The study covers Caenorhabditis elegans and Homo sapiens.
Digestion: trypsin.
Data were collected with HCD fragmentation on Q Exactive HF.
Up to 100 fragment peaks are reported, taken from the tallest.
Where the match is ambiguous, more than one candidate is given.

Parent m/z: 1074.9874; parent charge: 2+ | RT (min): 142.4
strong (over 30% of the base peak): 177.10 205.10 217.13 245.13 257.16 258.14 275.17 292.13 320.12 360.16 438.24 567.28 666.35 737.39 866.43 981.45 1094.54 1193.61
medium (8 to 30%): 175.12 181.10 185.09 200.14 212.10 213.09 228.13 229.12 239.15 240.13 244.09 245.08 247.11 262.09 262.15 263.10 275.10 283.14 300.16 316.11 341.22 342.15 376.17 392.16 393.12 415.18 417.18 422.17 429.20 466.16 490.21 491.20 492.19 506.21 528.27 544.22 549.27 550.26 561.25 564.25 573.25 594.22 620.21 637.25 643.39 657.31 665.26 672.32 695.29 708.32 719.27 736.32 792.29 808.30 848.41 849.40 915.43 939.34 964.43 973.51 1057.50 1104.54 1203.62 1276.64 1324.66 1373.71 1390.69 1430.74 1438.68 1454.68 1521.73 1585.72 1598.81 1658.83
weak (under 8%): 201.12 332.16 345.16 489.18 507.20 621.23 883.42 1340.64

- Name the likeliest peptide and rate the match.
  GFDPFMNM[+15.9949]VIDEAVEYQK
Probability correct: 90%
Also possible: GFDPFM[+15.9949]NMVIDEAVEYQK, 5%
The doubt is over which residue is modified.

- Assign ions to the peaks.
  - y2, 275.17
- y3, 438.24
- y4, 567.28
- y5, 666.35
- y7, 866.43
- y8, 981.45
- y9, 1094.54
- y10, 1193.61
- y11, 1340.64
- y12, 1454.68
- y13, 1585.72
- y15++, 915.43
- b2, 205.10
- b3, 320.12
- b4, 417.18
- b5, 564.25
- b6, 695.29
- y2-H2O, 257.16
- y2-NH3, 258.14
- y4-H2O, 549.27
- y7-H2O, 848.41
- y7-NH3, 849.40
- y8-NH3, 964.43
- y11-CH4SO, 1276.64
- y12-CH4SO, 1390.69
- y13-CH4SO, 1521.73
- b8-NH3, 939.34
- a2, 177.10
- a3, 292.13
- DP-CO internal, 185.09
- ID-CO internal, 201.12
- DP internal, 213.09
- PF-CO internal, 217.13
- ID internal, 229.12
- DE internal, 245.08
- PF internal, 245.13
- NM[+15.9949] internal, 262.09
- FD internal, 263.10
- EAV internal, 300.16
- DEA internal, 316.11
- FDP internal, 360.16
- PFM internal, 376.17
- DEAV internal, 415.18
- IDEA internal, 429.20
- PFMN internal, 490.21
- DPFM internal, 491.20
- PFMNM[+15.9949] internal, 637.25
- PFMNM[+15.9949]V internal, 736.32

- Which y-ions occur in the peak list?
  y2, y3, y4, y5, y7, y8, y9, y10, y11, y12, y13 and y15.

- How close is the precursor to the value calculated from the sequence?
  By calculation the m/z is 1074.9845, which means an error of +2.7 ppm.